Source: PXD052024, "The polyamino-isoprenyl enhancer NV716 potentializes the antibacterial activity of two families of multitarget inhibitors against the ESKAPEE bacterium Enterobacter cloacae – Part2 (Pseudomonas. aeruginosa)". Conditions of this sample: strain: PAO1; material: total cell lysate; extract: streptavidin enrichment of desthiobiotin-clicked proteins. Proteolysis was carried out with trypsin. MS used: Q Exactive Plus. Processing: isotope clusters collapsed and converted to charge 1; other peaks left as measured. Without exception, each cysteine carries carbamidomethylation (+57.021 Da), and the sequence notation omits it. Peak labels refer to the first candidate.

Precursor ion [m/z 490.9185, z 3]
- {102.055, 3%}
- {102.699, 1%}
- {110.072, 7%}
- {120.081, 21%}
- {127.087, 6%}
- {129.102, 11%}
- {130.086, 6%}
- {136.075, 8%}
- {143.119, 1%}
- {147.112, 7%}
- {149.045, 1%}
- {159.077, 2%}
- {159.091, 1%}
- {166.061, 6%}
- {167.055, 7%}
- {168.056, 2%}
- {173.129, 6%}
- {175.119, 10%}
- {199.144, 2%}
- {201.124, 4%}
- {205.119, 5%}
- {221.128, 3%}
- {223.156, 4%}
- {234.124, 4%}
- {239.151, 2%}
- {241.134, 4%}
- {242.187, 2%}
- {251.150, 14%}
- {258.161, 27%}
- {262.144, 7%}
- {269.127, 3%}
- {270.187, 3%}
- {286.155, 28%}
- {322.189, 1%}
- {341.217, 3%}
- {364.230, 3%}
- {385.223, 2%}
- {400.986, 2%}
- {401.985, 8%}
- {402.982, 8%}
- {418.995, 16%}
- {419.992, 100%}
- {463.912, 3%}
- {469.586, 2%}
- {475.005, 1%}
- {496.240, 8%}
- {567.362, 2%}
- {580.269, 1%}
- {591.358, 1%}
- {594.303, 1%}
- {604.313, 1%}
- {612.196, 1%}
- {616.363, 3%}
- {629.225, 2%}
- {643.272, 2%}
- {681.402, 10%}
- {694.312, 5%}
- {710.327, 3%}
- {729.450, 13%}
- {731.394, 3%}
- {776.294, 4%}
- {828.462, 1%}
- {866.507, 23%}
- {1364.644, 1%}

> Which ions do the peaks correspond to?
y1 +K = 147.112 | y2 +D = 262.144 | y4 +AY = 496.240 | y5 +M(ox) = 643.272 | b2 +TV = 201.124 | b5 +RPL = 567.362 | b6 +N = 681.402 | b7 +F = 828.462 | y1-H2O = 129.102 | y1-NH3 = 130.086 | a2 = 173.129 | prec-CH4SO+++ = 469.586 | F immonium = 120.081 | Y immonium = 136.075

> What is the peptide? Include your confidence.
1) TVRPLNFM(ox)AYDK, probability 0.99

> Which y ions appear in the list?
y1, y2, y4 and y5.